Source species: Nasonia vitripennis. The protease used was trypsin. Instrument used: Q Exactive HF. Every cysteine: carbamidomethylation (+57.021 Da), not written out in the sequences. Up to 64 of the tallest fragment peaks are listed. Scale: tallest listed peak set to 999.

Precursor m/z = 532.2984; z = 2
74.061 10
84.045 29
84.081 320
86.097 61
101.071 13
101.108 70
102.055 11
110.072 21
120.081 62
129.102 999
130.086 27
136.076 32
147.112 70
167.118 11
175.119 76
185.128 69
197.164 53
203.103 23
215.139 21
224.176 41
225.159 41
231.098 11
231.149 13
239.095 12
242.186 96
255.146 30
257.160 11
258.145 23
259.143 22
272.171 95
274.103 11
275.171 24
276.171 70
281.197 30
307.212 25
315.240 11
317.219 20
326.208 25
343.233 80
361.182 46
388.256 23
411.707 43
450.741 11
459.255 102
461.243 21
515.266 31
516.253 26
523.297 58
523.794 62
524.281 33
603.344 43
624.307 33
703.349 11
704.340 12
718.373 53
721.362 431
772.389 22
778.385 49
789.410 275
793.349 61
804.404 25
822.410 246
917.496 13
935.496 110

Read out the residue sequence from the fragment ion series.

Neutral precursor mass: 1062.582 Da, from m/z 532.2984 at charge 2+.

Reading from the C-terminal end, the y series starts at water plus a proton (19.018):
y1 175.119: +156.101 = R
y(n) 461.243: +286.124 = residues not identified by this step
y(n) 624.307: +163.064 = Y
y(n) 721.362: +97.055 = P
y(n) 822.410: +101.048 = T
y(n) 935.496: +113.086 = L/I
MH+ exceeds the last y ion by 128.09, corresponding to K

b series (read from the N-terminus; start 1.007, a proton):
b2 242.186: +241.179 = a gap that could be K + L/I
b3 343.233: +101.047 = T
b5 603.344: +260.111 = a gap that could be L/I + M(+15.99), or P + Y

Result: KLTPY<gap 286.124>R, incomplete where a mass is shown. I and L are not distinguished.

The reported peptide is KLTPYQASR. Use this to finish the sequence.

The gap of 286.124 is QAS, calculated 286.128.
Whole peptide: calculated 1062.582 Da, measured 1062.582.

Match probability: 99%
Peaks accounted for: 721.362 y6, 84.081 immonium K-NH3, 822.410 y7, 935.496 y8, 242.186 b2, 343.233 b3, 175.119 y1, 101.108 a1, 523.794 p-H2O^2 M+1, 86.097 immonium L/I, 523.297 p-H2O^2, 361.182 y6^2, 603.344 b5, 411.707 y7^2, 224.176 b2-H2O, 225.159 b2-NH3, 624.307 y5, 136.076 immonium Y, 84.045 immonium Q-NH3, 804.404 y7-H2O, 326.208 b3-NH3, 461.243 y4, 917.496 y8-H2O, 101.071 immonium Q, 704.340 y6-NH3, 315.240 a3, 703.349 y6-H2O, 74.061 immonium T